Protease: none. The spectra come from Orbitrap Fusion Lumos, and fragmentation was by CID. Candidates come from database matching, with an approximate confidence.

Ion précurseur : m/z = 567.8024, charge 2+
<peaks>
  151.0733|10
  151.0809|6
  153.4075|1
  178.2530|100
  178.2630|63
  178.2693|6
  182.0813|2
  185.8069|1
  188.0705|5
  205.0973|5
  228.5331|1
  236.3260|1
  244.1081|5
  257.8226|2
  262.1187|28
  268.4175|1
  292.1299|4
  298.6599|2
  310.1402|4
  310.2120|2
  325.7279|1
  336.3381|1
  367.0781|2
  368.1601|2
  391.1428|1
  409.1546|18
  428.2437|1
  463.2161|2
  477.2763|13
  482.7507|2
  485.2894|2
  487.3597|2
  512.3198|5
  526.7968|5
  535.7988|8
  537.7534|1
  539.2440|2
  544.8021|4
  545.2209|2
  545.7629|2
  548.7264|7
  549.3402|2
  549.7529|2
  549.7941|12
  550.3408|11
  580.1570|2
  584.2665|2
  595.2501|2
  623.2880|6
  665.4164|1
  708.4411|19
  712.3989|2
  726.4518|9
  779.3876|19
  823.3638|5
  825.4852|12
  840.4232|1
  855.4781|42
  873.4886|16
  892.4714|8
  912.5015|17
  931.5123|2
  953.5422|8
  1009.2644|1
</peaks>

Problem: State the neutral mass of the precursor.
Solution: A neutral mass of 1133.590 Da follows from (m/z − 1.00728) × 2.

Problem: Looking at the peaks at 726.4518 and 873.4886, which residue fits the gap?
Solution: The gap is 147.0368, which matches methionine (M) with oxidation, residue mass 147.0354.

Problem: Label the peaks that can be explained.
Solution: 205.0973 -> y1 +W, 262.1187 -> y2 +G, 409.1546 -> y3 +M(+15.99), 623.2880 -> y5 +TI, 779.3876 -> y6 +R, 892.4714 -> y7 +I, 512.3198 -> b4, 726.4518 -> b6 +TI, 873.4886 -> b7 +M(+15.99), 244.1081 -> y2-H2O, 391.1428 -> y3-H2O, 708.4411 -> b6-H2O, 855.4781 -> b7-H2O, 428.2437 -> b7-H2O(2+), 912.5015 -> b8-H2O

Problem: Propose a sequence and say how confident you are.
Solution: ELIRTIM(+15.99)GW (confident, 99%)

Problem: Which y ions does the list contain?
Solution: y1, y2, y3, y5, y6 and y7.

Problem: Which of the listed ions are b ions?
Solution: b4, b6 and b7.

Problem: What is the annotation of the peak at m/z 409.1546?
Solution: Ion: y3. m/z: 409.1546. Corresponds to the last 3 residues (MGW), charge 1+.